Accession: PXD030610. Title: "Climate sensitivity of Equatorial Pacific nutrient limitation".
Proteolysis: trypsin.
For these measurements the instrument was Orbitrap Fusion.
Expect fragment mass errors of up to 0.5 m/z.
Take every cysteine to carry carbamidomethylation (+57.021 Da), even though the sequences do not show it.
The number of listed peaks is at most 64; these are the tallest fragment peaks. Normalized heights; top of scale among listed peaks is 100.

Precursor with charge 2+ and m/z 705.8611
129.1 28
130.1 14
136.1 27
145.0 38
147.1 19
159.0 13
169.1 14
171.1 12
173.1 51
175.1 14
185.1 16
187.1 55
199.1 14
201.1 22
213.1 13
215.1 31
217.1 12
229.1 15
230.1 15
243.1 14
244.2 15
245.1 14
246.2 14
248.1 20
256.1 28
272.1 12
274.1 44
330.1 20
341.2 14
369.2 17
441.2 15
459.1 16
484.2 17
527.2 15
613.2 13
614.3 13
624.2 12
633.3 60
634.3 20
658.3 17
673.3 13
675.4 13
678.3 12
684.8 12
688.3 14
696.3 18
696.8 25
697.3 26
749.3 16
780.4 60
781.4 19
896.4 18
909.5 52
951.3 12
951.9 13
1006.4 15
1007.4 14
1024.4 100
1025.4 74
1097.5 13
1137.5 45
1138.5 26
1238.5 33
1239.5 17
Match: TATLDEFGTNLTK, 99%
Chemical formula: C61H99N15O23; Calculated monoisotopic mass: 1409.7038 Da; Mass error: +2.7 ppm; Share of listed intensity explained: 57%; Neutral mass: 1409.708 Da; Order taken from the database: T1-A2, G8-L11
Explained peaks:
129.1 28 y1-H2O
130.1 14 unknown
136.1 27 unknown
145.0 38 a2
147.1 19 y1
159.0 13 unknown
169.1 14 unknown
171.1 12 unknown
173.1 51 b2
175.1 14 unknown
185.1 16 unknown
187.1 55 unknown
199.1 14 unknown
201.1 22 unknown
213.1 13 unknown
215.1 31 unknown
217.1 12 unknown
229.1 15 unknown
230.1 15 y2-H2O
243.1 14 unknown
244.2 15 unknown
245.1 14 unknown
246.2 14 a3
248.1 20 y2
256.1 28 b3-H2O
272.1 12 unknown
274.1 44 b3
330.1 20 unknown
341.2 14 unknown
369.2 17 b4-H2O
441.2 15 unknown
459.1 16 unknown
484.2 17 b5-H2O
527.2 15 unknown
613.2 13 b6-H2O
614.3 13 unknown
624.2 12 unknown
633.3 60 y6
634.3 20 y6 M+1
658.3 17 unknown
673.3 13 unknown
675.4 13 unknown
678.3 12 unknown
684.8 12 unknown
688.3 14 unknown
696.3 18 unknown
696.8 25 precursor-H2O++
697.3 26 unknown
749.3 16 unknown
780.4 60 y7
781.4 19 y7 M+1
896.4 18 unknown
909.5 52 y8
951.3 12 unknown
951.9 13 unknown
1006.4 15 y9-H2O
1007.4 14 unknown
1024.4 100 y9
1025.4 74 y9 M+1
1097.5 13 unknown
1137.5 45 y10
1138.5 26 y10 M+1
1238.5 33 y11
1239.5 17 y11 M+1